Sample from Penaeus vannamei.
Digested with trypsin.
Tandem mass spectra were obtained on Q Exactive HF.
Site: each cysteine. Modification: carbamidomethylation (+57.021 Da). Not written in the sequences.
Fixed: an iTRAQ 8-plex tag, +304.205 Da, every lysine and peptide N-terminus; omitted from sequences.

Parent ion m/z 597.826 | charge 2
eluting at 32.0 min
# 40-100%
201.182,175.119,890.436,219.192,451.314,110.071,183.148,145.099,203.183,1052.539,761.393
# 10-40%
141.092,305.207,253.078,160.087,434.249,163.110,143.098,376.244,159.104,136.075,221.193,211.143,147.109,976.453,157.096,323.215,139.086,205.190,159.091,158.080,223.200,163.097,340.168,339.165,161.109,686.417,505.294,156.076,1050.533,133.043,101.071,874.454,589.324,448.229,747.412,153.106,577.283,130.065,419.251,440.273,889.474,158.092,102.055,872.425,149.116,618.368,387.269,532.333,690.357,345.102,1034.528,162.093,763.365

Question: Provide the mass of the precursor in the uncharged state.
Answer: In daltons, 1193.637, from (m/z − 1.00728) × 2.

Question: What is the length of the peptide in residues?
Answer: The peptide is 7 residues long.

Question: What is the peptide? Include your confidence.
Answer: EAIECLR, probability 0.98

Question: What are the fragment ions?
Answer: {"175.119": "y1+", "761.393": "y6+", "434.249": "b1+", "505.294": "b2+", "133.043": "imm(C(cam))", "589.324": "parent-NH3++", "448.229": "y3+", "747.412": "b4+", "577.283": "y4+", "158.092": "y1-NH3+", "102.055": "imm(E)", "618.368": "b3+", "690.357": "y5+"}

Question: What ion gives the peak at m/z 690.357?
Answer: The peak at m/z 690.357 comes from y5+, that is, the last 5 residues (IECLR), charge 1+.

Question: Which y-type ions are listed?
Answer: y1, y3, y4, y5 and y6.

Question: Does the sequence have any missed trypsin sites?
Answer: No, none.